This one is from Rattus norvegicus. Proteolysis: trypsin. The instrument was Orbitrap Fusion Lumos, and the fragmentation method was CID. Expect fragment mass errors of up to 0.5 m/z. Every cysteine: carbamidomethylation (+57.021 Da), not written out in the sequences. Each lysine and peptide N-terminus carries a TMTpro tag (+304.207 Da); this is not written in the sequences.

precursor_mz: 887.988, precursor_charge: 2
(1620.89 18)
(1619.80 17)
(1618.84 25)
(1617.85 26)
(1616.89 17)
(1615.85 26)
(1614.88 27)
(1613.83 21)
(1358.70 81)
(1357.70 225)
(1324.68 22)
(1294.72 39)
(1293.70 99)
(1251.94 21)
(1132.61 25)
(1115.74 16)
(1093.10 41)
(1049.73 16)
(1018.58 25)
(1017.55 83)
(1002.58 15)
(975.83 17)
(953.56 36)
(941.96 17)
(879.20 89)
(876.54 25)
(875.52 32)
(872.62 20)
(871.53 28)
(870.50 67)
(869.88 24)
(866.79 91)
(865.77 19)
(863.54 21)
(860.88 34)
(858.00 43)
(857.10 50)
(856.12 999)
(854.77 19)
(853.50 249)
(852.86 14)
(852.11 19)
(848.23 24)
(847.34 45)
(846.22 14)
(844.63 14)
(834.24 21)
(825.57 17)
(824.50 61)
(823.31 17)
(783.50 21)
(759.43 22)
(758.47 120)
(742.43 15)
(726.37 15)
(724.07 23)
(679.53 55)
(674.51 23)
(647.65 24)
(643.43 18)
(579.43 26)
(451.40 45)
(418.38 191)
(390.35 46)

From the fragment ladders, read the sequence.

Neutral precursor mass: 1773.961 Da, from m/z 887.988 at charge 2+.

The y ladder begins at 19.018 (water plus a proton) and is read from the C-terminus:
y1 451.40: +432.38 = K(+304.21)
y2 579.43: +128.03 = Q
y4 783.50: +204.07 = tentatively F + G, or G + M(+15.99), order unknown
y5 870.50: +87.00 = S
y6 1017.55: +147.05 = perhaps F, or M(+15.99)
y7 1132.61: +115.06 = D
y9 1357.70: +225.09 = tentatively P + Q, order unknown
What is left from the last y ion to MH+: 417.27 = L/I with the terminal +304.21

In the b series, reading runs from the N-terminus and begins at a proton (1.007):
b1 418.38: +417.37 = L/I with the terminal +304.21
b3 643.43: +225.05 = tentatively P + Q, order unknown
b4 758.47: +115.04 = D
b 1324.68: +566.21 = a gap, not read here
(MH+ - H2O) less the final b ion: 432.28 = K(+304.21)

These steps get as far as L[225.05]D[147.05]S[204.07]QK, leaving the gaps open. Leu and Ile weigh the same, so both are written L.

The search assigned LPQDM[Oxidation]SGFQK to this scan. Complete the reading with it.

Gap 225.05 -> PQ (225.111)
Gap 147.05 -> M[Oxidation] (147.035)
Gap 204.07 -> GF (204.090)
Whole peptide: calculated 1773.958 Da, measured 1773.961.

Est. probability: 99%
Assigned peaks: [(853.50, "y5-NH3"), (1357.70, "y9"), (418.38, "b1"), (758.47, "b4"), (879.20, "precursor-H2O^2+"), (1017.55, "y6"), (1358.70, "y9 13C"), (870.50, "y5"), (679.53, "y9^2+"), (390.35, "a1"), (451.40, "y1"), (871.53, "y5 13C"), (579.43, "y2"), (1018.58, "y6 13C"), (1132.61, "y7"), (1324.68, "b9"), (759.43, "b4 13C"), (783.50, "y4"), (643.43, "b3")]